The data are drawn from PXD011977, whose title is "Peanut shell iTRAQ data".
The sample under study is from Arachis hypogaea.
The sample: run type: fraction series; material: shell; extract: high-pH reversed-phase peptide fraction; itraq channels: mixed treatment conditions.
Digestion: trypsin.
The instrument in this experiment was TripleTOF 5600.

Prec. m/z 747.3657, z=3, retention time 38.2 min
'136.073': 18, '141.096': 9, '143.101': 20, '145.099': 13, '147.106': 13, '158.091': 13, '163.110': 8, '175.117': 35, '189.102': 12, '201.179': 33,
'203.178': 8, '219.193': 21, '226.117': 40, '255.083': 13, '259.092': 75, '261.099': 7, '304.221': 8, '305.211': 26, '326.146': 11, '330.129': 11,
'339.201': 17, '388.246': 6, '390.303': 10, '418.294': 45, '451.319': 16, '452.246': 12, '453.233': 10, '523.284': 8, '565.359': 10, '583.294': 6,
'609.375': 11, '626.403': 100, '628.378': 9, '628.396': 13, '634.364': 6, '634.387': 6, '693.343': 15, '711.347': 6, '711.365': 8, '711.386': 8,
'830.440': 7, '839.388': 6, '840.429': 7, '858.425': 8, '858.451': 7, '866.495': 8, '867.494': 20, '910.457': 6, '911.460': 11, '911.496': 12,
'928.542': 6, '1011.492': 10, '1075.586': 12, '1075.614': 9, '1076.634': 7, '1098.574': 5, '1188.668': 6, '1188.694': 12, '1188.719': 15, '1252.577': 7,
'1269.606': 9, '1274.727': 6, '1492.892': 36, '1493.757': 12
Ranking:
1. [iTRAQ8plex]-M[Oxidation]ASTFIGNSTSIQEMFR | 55%
2. [iTRAQ8plex]-MSSTFIGNSTSIQEMFR | 45%
Another sequence also explains some of the peaks.
Observed mass: 2239.075 Da
Peaks accounted for (best match): y1 at 175.117, y3 at 453.233, y7 at 910.457, y8 at 1011.492, y11 at 1269.606, b1 at 452.246, b2 at 523.284, b4 at 711.365, b5 at 858.425, y1-17 at 158.091, y11-17 at 1252.577, b4-18 at 693.343, b5-18 at 840.429, a5 at 830.440, cleaved tag at 305.211